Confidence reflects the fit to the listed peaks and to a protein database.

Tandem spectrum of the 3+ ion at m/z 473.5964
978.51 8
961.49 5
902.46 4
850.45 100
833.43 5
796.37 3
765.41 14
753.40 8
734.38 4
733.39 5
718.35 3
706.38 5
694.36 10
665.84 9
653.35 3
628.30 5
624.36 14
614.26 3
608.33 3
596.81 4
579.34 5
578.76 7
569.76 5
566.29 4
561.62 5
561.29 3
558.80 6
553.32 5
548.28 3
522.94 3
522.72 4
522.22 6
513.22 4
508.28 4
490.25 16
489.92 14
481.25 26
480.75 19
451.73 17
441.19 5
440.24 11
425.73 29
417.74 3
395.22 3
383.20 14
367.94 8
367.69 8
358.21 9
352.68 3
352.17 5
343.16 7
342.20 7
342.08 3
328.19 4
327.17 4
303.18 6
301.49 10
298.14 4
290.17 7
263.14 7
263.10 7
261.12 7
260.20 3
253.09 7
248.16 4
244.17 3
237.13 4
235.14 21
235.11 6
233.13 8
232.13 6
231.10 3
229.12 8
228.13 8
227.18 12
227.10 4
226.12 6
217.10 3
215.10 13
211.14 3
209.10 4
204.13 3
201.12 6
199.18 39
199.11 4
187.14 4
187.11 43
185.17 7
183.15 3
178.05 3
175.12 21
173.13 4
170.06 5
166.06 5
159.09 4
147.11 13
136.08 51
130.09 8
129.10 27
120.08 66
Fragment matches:
175.12 → y_1 +R
303.18 → y_2 +Q
440.24 → y_3 +H
553.32 → y_4 +L
624.36 → y_5 +A
753.40 → y_6 +E
850.45 → y_7 +P
425.73 → y_7 2+
978.51 → y_8 +Q
596.81 → y_10 2+ +DV
653.35 → y_11 2+ +L
227.18 → b_2 +IL
342.20 → b_3 +D
833.43 → y_7-NH3
961.49 → y_8-NH3
480.75 → y_8-H2O 2+
481.25 → y_8-NH3 2+
199.18 → a_2
298.14 → int PEA
328.19 → int LDV
343.16 → int DVQ
548.28 → int PEALH
Top candidate: ILDVQPEALHQR (high)
Calculated mass: 1417.7678 Da
Error: -0.3 ppm
Matched intensity: 35%
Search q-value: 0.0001
Protein's organism: Dicentrarchus labrax

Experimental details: The sample derives from Dicentrarchus labrax. Protease for the digest: trypsin. Spectrometer: Orbitrap Exploris 480.